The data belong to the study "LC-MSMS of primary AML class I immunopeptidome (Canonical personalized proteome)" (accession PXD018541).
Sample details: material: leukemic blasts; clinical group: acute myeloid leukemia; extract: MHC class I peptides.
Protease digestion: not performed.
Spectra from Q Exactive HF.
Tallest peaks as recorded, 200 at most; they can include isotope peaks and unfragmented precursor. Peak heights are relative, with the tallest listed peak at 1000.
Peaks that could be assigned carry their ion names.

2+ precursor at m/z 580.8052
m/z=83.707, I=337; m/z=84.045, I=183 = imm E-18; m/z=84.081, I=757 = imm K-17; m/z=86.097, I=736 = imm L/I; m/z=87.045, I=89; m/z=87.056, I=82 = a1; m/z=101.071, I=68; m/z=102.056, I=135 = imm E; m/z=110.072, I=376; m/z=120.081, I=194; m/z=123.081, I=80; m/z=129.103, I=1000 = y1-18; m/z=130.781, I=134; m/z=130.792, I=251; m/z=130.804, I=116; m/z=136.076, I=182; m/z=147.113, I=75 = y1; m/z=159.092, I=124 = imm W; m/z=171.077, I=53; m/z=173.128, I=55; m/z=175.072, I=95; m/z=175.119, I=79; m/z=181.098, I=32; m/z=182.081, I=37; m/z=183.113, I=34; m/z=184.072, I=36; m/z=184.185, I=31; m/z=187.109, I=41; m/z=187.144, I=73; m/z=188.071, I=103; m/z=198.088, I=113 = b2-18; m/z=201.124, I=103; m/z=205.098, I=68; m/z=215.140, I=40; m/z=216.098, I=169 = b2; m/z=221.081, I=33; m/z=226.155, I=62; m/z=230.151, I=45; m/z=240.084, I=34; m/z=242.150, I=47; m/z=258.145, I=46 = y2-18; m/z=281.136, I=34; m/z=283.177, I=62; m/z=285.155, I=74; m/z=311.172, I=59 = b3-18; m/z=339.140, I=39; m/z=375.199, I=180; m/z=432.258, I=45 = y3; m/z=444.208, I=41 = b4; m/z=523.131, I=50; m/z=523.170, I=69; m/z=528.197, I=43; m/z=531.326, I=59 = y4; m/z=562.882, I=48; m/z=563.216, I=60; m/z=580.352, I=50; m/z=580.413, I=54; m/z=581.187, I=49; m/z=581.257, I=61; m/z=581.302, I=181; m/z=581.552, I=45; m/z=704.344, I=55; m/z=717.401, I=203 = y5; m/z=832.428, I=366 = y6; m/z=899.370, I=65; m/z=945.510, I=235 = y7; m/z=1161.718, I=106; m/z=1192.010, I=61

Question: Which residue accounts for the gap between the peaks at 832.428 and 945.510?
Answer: Observed difference: 113.082. Matching residue: leucine or isoleucine (L/I). Residue mass: 113.084.

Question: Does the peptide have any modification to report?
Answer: None.

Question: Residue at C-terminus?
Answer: Lysine, K.

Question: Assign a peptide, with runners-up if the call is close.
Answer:
* NTIDWVREK (0.99)

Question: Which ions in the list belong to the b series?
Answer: b2 and b4.